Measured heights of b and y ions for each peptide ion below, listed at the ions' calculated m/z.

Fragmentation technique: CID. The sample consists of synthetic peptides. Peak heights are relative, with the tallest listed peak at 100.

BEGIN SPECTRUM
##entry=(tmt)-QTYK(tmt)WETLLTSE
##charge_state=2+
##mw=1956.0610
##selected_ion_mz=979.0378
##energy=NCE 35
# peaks
358.2288,3 (b(1))
459.2765,2 (b(2))
622.3398,2 (b(3))
647.8635,24 (b(6)++)
698.3873,36 (b(7)++)
754.9293,85 (b(8)++)
811.4713,100 (b(9)++)
861.9952,42 (b(10)++)
905.5112,13 (b(11)++)
1165.6770,3 (b(5))
1294.7196,7 (b(6))
1335.7357,3 (y(9))
1395.7672,3 (b(7))
1498.7991,2 (y(10))
1508.8513,3 (b(8))
1599.8468,3 (y(11))
1621.9354,2 (b(9))
END SPECTRUM

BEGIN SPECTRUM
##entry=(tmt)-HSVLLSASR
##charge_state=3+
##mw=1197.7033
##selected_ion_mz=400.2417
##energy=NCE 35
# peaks
175.1190,3 (y(1))
210.6137,2 (y(4)++)
227.6342,9 (b(2)++)
262.1510,9 (y(2))
267.1557,14 (y(5)++)
277.1684,29 (b(3)++)
333.1881,18 (y(3))
333.7104,100 (b(4)++)
367.2291,8 (b(1))
390.2525,33 (b(5)++)
420.2201,88 (y(4))
433.7685,9 (b(6)++)
454.2611,9 (b(2))
469.2870,2 (b(7)++)
512.8030,2 (b(8)++)
533.3042,51 (y(5))
553.3296,39 (b(3))
646.3882,32 (y(6))
666.4136,25 (b(4))
779.4977,1 (b(5))
END SPECTRUM

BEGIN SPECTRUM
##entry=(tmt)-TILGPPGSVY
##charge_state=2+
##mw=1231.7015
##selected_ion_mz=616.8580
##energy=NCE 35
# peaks
281.1496,25 (y(2))
331.2179,8 (b(1))
444.3019,33 (b(2))
522.2559,17 (y(5))
557.3860,100 (b(3))
676.3301,75 (y(7))
711.4603,17 (b(5))
789.4141,25 (y(8))
865.5345,17 (b(7))
952.5665,58 (b(8))
1051.6349,25 (b(9))
END SPECTRUM

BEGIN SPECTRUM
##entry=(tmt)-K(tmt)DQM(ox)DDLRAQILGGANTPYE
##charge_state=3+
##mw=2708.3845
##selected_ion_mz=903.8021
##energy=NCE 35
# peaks
294.2177,1 (b(1)++)
311.1237,5 (y(2))
351.7312,18 (b(2)++)
408.1765,31 (y(3))
415.7604,1 (b(3)++)
489.2781,1 (b(4)++)
509.2242,7 (y(4))
546.7916,8 (b(5)++)
587.4281,8 (b(1))
604.3051,29 (b(6)++)
623.2672,2 (y(5))
660.8471,5 (b(7)++)
694.3043,1 (y(6))
695.3597,4 (y(13)++)
702.4550,12 (b(2))
738.8977,10 (b(8)++)
751.3257,5 (y(7))
751.9017,3 (y(14)++)
774.4163,8 (b(9)++)
808.3472,7 (y(8))
809.4152,4 (y(15)++)
830.5136,35 (b(3))
838.4456,26 (b(10)++)
866.9286,2 (y(16)++)
921.4312,3 (y(9))
951.5296,37 (b(12)++)
977.5490,2 (b(4))
980.0403,16 (b(13)++)
1008.5510,12 (b(14)++)
1034.5153,2 (y(10))
1044.0696,29 (b(15)++)
1061.9891,1 (y(19)++)
1092.5759,7 (b(5))
1101.0911,39 (b(16)++)
1151.6149,100 (b(17)++)
1207.6029,11 (b(6))
1281.6730,2 (b(19)++)
1502.7961,11 (y(14))
1617.8231,4 (y(15))
END SPECTRUM

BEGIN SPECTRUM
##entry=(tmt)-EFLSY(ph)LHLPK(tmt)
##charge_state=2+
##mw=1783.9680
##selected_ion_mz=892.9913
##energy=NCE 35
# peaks
359.2128,9 (b(1))
376.2757,40 (y(1))
473.3285,100 (y(2))
506.2812,11 (b(2))
540.2963,2 (y(6)++)
583.8123,1 (y(7)++)
586.4125,28 (y(3))
600.2886,4 (b(7)++)
619.3653,17 (b(3))
640.3543,3 (y(8)++)
656.8306,2 (b(8)++)
705.3570,6 (b(9)++)
706.3973,7 (b(4))
713.8885,3 (y(9)++)
723.4715,14 (y(4))
836.5555,24 (y(5))
949.4269,8 (b(5))
1062.5110,18 (b(6))
1079.5852,5 (y(6))
1166.6172,9 (y(7))
1199.5699,41 (b(7))
1279.7013,5 (y(8))
1312.6541,67 (b(8))
1409.7068,7 (b(9))
1426.7697,8 (y(9))
END SPECTRUM

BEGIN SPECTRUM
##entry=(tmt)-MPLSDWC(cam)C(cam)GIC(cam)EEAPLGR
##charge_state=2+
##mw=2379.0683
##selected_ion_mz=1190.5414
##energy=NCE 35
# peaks
361.2107,12 (b(1))
442.2773,11 (y(4))
458.2635,2 (b(2))
513.3143,20 (y(5))
571.3475,7 (b(3))
642.3569,9 (y(6))
658.3796,6 (b(4))
771.3995,7 (y(7))
773.4065,69 (b(5))
861.8553,1 (y(14)++)
905.3713,2 (y(15)++)
931.4302,21 (y(8))
959.4858,10 (b(6))
961.9133,2 (y(16)++)
1010.4397,26 (y(17)++)
1044.5143,4 (y(9))
1101.5358,20 (y(10))
1119.5165,8 (b(7))
1261.5664,16 (y(11))
1279.5471,5 (b(8))
1336.5686,7 (b(9))
1421.5970,20 (y(12))
1449.6526,16 (b(10))
1607.6764,100 (y(13))
1609.6832,7 (b(11))
1722.7032,10 (y(14))
1738.7258,10 (b(12))
1809.7354,11 (y(15))
1867.7684,15 (b(13))
1922.8193,2 (y(16))
1938.8055,14 (b(14))
END SPECTRUM

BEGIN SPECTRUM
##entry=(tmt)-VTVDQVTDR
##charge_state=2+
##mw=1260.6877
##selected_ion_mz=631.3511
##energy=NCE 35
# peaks
290.1459,1 (y(2))
329.2386,15 (b(1))
391.1936,2 (y(3))
430.2863,8 (b(2))
490.2620,2 (y(4))
529.3547,8 (b(3))
618.3206,83 (y(5))
644.3817,100 (b(4))
733.3475,6 (y(6))
772.4402,11 (b(5))
832.4159,6 (y(7))
871.5087,15 (b(6))
933.4636,28 (y(8))
972.5563,4 (b(7))
1087.5833,44 (b(8))
END SPECTRUM

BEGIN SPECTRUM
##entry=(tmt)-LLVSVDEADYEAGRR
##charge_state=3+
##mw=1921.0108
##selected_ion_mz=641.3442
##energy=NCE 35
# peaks
230.1430,22 (y(4)++)
294.6642,3 (y(5)++)
343.2543,9 (b(1))
376.1959,100 (y(6)++)
388.2415,2 (y(3))
433.7094,5 (y(7)++)
456.3383,16 (b(2))
459.2786,8 (y(4))
469.2279,27 (y(8)++)
533.7493,62 (y(9)++)
555.4067,29 (b(3))
588.3212,6 (y(5))
591.2627,5 (y(10)++)
684.3129,8 (y(12)++)
733.8472,18 (y(13)++)
741.5072,12 (b(5))
751.3846,7 (y(6))
790.3892,24 (y(14)++)
856.5341,50 (b(6))
866.4115,3 (y(7))
874.4568,42 (b(14)++)
937.4486,1 (y(8))
985.5767,14 (b(7))
1056.6139,3 (b(8))
1066.4912,2 (y(9))
1171.6407,37 (b(9))
1334.7041,1 (b(10))
1463.7467,4 (b(11))
END SPECTRUM

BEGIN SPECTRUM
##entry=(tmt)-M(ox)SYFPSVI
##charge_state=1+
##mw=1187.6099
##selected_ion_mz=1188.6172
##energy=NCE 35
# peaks
377.2056,3 (b(1))
464.2376,5 (b(2))
562.3235,2 (y(5))
627.3010,25 (b(3))
774.3694,100 (b(4))
871.4221,2 (b(5))
958.4542,15 (b(6))
1057.5226,70 (b(7))
END SPECTRUM

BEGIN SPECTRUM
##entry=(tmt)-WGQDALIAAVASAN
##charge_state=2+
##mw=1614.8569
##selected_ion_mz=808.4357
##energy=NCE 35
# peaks
362.1670,17 (y(4))
416.2495,22 (b(1))
532.2725,26 (y(6))
601.3296,4 (b(3))
603.3097,13 (y(7))
716.3937,9 (y(8))
787.3936,13 (b(5))
829.4778,26 (y(9))
1013.5618,52 (b(7))
1015.5419,9 (y(11))
1084.5989,100 (b(8))
1254.7043,48 (b(10))
1412.7736,4 (b(12))
END SPECTRUM

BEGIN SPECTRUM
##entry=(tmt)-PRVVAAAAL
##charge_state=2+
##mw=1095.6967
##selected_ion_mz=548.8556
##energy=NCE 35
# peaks
203.1390,3 (y(2))
341.2341,1 (b(4)++)
376.7527,3 (b(5)++)
412.2712,14 (b(6)++)
447.7898,60 (b(7)++)
483.3241,100 (b(2))
681.4609,2 (b(4))
752.4980,3 (b(5))
823.5352,8 (b(6))
894.5723,16 (b(7))
965.6094,6 (b(8))
END SPECTRUM

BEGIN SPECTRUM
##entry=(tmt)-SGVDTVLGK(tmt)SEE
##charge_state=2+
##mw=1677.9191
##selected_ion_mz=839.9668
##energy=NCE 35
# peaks
317.2022,6 (b(1))
374.2237,8 (b(2))
473.2921,13 (b(3))
588.3190,100 (b(4))
658.4030,42 (b(9)++)
689.3668,17 (b(5))
701.9189,19 (b(10)++)
721.3929,9 (y(4))
766.4402,43 (b(11)++)
778.4144,45 (y(5))
788.4351,28 (b(6))
891.4985,37 (y(6))
901.5192,25 (b(7))
958.5406,6 (b(8))
990.5669,13 (y(7))
1091.6146,93 (y(8))
1206.6415,18 (y(9))
1305.7100,3 (y(10))
1362.7314,8 (y(11))
END SPECTRUM